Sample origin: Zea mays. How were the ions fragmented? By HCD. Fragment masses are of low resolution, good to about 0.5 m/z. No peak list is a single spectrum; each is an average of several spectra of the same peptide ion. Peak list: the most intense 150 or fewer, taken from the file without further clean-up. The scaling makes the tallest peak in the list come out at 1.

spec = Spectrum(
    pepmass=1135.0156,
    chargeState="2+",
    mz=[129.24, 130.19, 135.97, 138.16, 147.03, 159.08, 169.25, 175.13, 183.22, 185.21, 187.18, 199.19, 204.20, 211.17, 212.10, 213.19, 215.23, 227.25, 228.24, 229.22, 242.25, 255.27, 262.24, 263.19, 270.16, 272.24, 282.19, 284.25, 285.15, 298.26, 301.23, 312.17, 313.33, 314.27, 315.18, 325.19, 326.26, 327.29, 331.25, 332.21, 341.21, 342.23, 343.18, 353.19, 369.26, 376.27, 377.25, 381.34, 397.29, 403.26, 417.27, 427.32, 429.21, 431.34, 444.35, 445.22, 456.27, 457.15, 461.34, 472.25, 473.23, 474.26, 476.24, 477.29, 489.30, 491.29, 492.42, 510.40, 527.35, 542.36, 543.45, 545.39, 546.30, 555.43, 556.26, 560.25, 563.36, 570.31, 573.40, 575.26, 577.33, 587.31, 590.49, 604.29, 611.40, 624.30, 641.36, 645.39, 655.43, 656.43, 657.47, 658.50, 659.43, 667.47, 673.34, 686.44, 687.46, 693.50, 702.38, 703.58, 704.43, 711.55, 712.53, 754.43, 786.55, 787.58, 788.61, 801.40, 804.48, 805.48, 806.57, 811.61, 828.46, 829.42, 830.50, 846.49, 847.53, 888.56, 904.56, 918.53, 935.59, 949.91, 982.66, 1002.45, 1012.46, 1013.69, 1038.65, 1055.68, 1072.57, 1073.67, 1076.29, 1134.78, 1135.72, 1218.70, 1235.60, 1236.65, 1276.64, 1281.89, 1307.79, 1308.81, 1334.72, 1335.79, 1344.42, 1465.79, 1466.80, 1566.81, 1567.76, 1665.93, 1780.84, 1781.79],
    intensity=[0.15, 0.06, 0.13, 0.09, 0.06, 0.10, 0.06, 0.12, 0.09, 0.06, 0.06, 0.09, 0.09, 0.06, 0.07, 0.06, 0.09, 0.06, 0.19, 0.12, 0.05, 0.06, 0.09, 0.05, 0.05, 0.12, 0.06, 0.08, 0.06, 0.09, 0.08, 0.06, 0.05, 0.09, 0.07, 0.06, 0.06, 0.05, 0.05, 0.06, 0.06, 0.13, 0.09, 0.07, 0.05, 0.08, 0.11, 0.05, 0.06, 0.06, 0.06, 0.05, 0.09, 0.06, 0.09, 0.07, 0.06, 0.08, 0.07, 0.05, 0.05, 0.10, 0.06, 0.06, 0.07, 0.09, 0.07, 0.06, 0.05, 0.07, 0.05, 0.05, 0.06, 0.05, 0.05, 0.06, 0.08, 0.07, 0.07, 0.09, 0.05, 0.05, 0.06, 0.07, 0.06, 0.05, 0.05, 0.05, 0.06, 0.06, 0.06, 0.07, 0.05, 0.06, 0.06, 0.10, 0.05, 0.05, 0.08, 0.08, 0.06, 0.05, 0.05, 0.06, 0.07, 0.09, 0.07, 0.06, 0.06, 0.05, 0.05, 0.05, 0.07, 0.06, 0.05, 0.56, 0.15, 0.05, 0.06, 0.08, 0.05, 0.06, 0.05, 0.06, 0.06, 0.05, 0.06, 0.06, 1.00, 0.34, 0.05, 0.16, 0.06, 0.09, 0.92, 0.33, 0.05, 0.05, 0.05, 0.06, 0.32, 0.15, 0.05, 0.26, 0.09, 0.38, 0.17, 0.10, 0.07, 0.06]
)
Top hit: INNFDVTMVYPEPWC[Carbamidomethyl]MPR, probability 99%
Chemical formula: C102H149N25O28S3
Calculated monoisotopic mass: 2268.0166 Da
Intensity explained: 51%
Residues whose order the peaks leave open: I1-N2, P11-E12, P13-W14
Peak labels:
159.08 → imm W
175.13 → y1+
211.17 → b2-NH3+
228.24 → b2+
255.27 → y2-NH3+
272.24 → y2+
314.27 → a3+
325.19 → b3-NH3+
342.23 → b3+
403.26 → y3+
461.34 → a4+
472.25 → b4-NH3+
489.30 → b4+
545.39 → y4-H2O+
546.30 → y4-NH3+
563.36 → y4+
587.31 → b5-NH3+
604.29 → b5+
686.44 → b6-NH3+
687.46 → b6-NH3+ iso1
703.58 → b6+
786.55 → b7-H2O+
787.58 → b7-NH3+
804.48 → b7+
828.46 → y6-H2O+
846.49 → y6+
847.53 → y6+ iso1
918.53 → b8-NH3+
935.59 → b8+
1072.57 → y8+
1073.67 → y8+ iso1
1218.70 → y9-NH3+
1235.60 → y9+
1236.65 → y9+ iso1
1276.64 → b11-H2O+
1334.72 → y10+
1335.79 → y10+ iso1
1465.79 → y11+
1466.80 → y11+ iso1
1566.81 → y12+
1567.76 → y12+ iso1
1665.93 → y13+
1780.84 → y14+
1781.79 → y14+ iso1